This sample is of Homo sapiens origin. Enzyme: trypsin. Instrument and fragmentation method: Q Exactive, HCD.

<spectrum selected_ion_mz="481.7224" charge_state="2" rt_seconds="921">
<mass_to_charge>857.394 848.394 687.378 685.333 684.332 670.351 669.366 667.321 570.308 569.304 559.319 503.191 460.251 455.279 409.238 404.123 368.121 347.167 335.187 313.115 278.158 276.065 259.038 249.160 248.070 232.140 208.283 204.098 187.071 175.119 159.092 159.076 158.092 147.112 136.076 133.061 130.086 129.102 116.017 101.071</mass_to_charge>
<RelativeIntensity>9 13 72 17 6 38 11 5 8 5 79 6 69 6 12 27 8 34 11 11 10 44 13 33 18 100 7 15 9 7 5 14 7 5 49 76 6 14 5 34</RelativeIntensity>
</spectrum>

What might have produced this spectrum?
* DC[Carbamidomethyl]QVIDGR (prob. 99%)

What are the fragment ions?
101.07 (immonium Q), 158.09 (y1-NH3+), 175.12 (y1+), 232.14 (y2+), 248.07 (a2+), 276.07 (b2+), 335.19 (y6-H2O++), 347.17 (y3+), 404.12 (b3+), 460.25 (y4+), 503.19 (b4+), 559.32 (y5+), 669.37 (y6-H2O+), 670.35 (y6-NH3+), 687.38 (y6+)

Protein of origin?
Tubulin polymerization-promoting protein (TPPP, O94811), residues 82 to 89.

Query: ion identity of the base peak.
Ion y2+ is the peak at m/z 232.140: the last 2 residues (GR), charge 1+.

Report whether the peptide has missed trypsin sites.
Zero missed sites.